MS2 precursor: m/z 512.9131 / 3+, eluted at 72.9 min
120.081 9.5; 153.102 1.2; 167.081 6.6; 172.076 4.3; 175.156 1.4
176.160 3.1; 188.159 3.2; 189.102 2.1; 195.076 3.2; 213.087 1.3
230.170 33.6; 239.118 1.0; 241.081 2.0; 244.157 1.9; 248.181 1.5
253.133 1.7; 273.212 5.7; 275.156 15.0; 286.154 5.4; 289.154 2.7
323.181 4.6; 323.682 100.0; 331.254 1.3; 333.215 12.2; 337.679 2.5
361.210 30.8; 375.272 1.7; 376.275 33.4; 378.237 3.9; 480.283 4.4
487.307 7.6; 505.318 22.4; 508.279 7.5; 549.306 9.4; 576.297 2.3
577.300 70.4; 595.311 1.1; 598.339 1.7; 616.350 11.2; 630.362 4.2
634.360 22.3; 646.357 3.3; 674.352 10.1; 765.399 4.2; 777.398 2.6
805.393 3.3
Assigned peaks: immonium F = 120.08 | intact tag = 230.17 | y2-H2O 2+ = 244.16 | a1 = 333.22 | b1 = 361.21 | y1 = 376.28 | a2 = 480.28 | y2-H2O = 487.31 | y2 = 505.32 | b2 = 508.28 | b3-H3PO4 = 577.30 | y3-H2O = 616.35 | y3 = 634.36 | b4-H3PO4 = 674.35 | y4 = 765.40 | b5-H3PO4 = 805.39
Putative peptide: [+229.1629]-MFS[+79.9663]PMEEK[+229.1629] - firm, 99%
Mods: a TMT 6/10/11-plex tag on the N-terminus, phosphorylation on S3 and a TMT 6/10/11-plex tag on K8
Formula: C59[13C]8H108N11[15N]2O21PS2
Theoretical neutral mass: 1535.7171 Da
Precursor error: +0.3 ppm
Backbone bonds with an ion: 6 of 7
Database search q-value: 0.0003
Protein match: AF4/FMR2 family member 4 (AFF4, Q9UHB7)
Protein's organism: Homo sapiens
Observed mass: 1535.717 Da

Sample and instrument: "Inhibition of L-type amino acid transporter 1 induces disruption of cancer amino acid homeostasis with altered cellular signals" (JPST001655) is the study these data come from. Source organism: Homo sapiens. The sample: material: biliary tract cancer cells; strain: KKU-100; time: 30 min; extract: Fe(III)-IMAC phosphopeptide enrichment. Proteins were cut into peptides with trypsin. Instrument | Q Exactive.